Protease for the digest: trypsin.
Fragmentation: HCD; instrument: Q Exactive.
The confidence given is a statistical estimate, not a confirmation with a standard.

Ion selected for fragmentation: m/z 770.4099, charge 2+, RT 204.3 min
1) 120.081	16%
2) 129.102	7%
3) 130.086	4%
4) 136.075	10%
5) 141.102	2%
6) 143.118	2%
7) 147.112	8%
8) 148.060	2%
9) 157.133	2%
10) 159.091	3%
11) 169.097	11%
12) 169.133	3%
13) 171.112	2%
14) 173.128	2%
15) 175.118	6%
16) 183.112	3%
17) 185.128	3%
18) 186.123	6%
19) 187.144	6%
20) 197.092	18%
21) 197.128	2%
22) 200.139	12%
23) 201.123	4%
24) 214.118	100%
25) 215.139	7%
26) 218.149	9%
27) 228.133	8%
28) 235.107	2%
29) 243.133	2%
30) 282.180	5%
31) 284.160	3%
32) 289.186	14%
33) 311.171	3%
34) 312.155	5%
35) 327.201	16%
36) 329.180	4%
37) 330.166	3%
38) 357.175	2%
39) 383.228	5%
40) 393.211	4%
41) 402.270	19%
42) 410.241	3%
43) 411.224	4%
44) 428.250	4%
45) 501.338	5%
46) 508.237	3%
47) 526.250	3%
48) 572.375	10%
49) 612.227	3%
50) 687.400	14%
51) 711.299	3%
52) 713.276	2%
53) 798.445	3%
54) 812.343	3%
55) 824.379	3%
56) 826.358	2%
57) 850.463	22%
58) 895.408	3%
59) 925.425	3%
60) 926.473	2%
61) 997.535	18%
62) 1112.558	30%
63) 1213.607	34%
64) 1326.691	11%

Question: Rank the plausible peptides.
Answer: VNLTDFYDAVLAAK
Assignment confidence: 99%
Other candidates: none in contention

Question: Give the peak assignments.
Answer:
| m/z | ion |
|---|---|
| 147.112 | y1 |
| 218.149 | y2 |
| 289.186 | y3 |
| 402.270 | y4 |
| 501.338 | y5 |
| 572.375 | y6 |
| 687.400 | y7 |
| 850.463 | y8 |
| 997.535 | y9 |
| 1112.558 | y10 |
| 1213.607 | y11 |
| 1326.691 | y12 |
| 214.118 | b2 |
| 327.201 | b3 |
| 428.250 | b4 |
| 129.102 | y1-H2O |
| 130.086 | y1-NH3 |
| 200.139 | y2-H2O |
| 201.123 | y2-NH3 |
| 197.092 | b2-NH3 |
| 410.241 | b4-H2O |
| 411.224 | b4-NH3 |
| 526.250 | b5-NH3 |
| 186.123 | a2 |
| 143.118 | internal AV-CO |
| 157.133 | internal LA-CO |
| 171.112 | internal AV |
| 185.128 | internal LA |
| 187.144 | internal LT-CO |
| 197.128 | internal LT-H2O |
| 215.139 | internal LT |
| 228.133 | internal NL |
| 311.171 | internal NLT-H2O |
| 312.155 | internal LTD-H2O |
| 329.180 | internal NLT |
| 330.166 | internal LTD |
| 120.081 | Imm-F |
| 136.075 | Imm-Y |

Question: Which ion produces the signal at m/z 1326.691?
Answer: It is y12 at m/z 1326.691: the last 12 residues (LTDFYDAVLAAK), charge 1+.

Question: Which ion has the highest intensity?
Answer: m/z: 214.118 | Ion: b2 | Description: the first 2 residues (VN), charge 1+

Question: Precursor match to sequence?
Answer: Calculation gives m/z 770.4063, hence an error of +4.7 ppm.